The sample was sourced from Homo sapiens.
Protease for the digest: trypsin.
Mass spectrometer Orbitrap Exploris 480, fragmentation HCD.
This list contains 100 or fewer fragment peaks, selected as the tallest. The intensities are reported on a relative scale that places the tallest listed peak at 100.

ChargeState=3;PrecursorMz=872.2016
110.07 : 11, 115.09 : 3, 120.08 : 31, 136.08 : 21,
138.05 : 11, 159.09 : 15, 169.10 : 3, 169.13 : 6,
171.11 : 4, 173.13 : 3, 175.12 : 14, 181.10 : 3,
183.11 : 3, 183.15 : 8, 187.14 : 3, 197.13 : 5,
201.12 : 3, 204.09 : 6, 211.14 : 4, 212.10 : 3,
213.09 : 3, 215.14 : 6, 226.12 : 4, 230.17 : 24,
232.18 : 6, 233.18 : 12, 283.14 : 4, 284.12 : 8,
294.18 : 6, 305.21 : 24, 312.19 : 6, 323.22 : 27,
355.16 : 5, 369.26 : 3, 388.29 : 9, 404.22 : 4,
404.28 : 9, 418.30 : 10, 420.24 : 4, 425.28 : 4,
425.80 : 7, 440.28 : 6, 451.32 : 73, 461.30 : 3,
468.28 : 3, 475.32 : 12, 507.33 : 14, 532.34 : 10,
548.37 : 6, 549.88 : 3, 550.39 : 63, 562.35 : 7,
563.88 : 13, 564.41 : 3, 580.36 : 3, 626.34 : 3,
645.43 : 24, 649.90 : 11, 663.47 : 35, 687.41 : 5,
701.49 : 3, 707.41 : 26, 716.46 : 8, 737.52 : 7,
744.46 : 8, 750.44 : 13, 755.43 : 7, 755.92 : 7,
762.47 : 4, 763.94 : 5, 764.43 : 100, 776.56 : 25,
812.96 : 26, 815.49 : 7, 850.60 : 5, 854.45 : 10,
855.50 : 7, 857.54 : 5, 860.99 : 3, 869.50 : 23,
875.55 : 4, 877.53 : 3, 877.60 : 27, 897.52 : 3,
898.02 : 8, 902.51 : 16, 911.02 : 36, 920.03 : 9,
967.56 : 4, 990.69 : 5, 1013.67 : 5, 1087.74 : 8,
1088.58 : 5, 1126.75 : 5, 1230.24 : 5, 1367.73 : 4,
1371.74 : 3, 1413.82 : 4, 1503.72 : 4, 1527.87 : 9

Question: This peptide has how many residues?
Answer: 15 residues.

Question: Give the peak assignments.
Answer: y_1 at 451.32, y_2 at 550.39, y_3 at 663.47, y_4 at 776.56, y_5 at 877.60, y_6 at 990.69, y_7 at 1087.74, b_1 at 737.52, b_1++ at 369.26, b_2 at 850.60, b_2++ at 425.80, b_3 at 1013.67, b_3++ at 507.33, b_4 at 1126.75, b_4++ at 563.88, b_6++ at 649.90, b_7 at 1413.82, b_7++ at 707.41, b_8 at 1527.87, b_8++ at 764.43, b_9++ at 812.96, b_10++ at 869.50, b_11++ at 920.03, b_8-H2O++ at 755.43, b_8-NH3++ at 755.92, b_10-NH3++ at 860.99, b_11-H2O++ at 911.02, b_12-H2O++ at 967.56, internal-IG at 171.11, internal-PL-CO at 183.15, internal-LT-CO at 187.14, internal-LT-H2O at 197.13, internal-PL at 211.14, internal-NP at 212.10, internal-LT at 215.14, internal-PLT-H2O at 294.18, internal-PLT at 312.19, internal-PLTL at 425.28, imm Y at 136.08, tag ion at 305.21

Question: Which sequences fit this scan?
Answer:
* [TMTpro]-K[TMTpro]IYIGDDNPLTLIVK[TMTpro] | firm

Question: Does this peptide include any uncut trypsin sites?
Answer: After K1; 1 in total.

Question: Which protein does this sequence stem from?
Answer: Integrin alpha-V (ITGAV, P06756), residues 646 to 660.

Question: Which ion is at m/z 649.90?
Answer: The ion b_6++ gives the peak at m/z 649.90; it corresponds to the first 6 residues (KIYIGD), charge 2+.